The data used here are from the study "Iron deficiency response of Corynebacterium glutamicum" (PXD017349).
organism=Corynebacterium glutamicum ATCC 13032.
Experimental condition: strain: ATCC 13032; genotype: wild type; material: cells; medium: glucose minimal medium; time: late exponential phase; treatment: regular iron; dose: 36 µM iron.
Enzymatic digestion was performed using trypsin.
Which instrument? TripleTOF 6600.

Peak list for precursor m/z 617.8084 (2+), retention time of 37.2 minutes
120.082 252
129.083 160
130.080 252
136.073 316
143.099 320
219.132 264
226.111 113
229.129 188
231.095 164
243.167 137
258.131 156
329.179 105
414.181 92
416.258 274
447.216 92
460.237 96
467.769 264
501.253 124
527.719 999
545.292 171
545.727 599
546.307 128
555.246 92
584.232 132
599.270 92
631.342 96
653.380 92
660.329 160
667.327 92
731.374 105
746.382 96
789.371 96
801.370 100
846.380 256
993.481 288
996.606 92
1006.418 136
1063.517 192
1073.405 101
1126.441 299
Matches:
  AAVFGEDEAVAR [0.90]
Formula: C53H83N15O19; Calculated mass: 1233.5990 Da; Mass error: +2.7 ppm; Share of listed intensity explained: 19%; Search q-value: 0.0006; Protein match: Mg-chelatase subunit ChlI (Cgl1057, Q8NRJ1)
Marked peaks:
120.082 252 imm(F)
129.083 160 unknown
130.080 252 unknown
136.073 316 unknown
143.099 320 unknown
219.132 264 unknown
226.111 113 unknown
229.129 188 y2-NH3
231.095 164 unknown
243.167 137 unknown
258.131 156 unknown
329.179 105 unknown
414.181 92 unknown
416.258 274 y4
447.216 92 unknown
460.237 96 unknown
467.769 264 unknown
501.253 124 unknown
527.719 999 unknown
545.292 171 unknown
545.727 599 unknown
546.307 128 unknown
555.246 92 unknown
584.232 132 unknown
599.270 92 unknown
631.342 96 unknown
653.380 92 unknown
660.329 160 y6
667.327 92 unknown
731.374 105 unknown
746.382 96 unknown
789.371 96 y7
801.370 100 unknown
846.380 256 y8
993.481 288 y9
996.606 92 unknown
1006.418 136 unknown
1063.517 192 unknown
1073.405 101 unknown
1126.441 299 unknown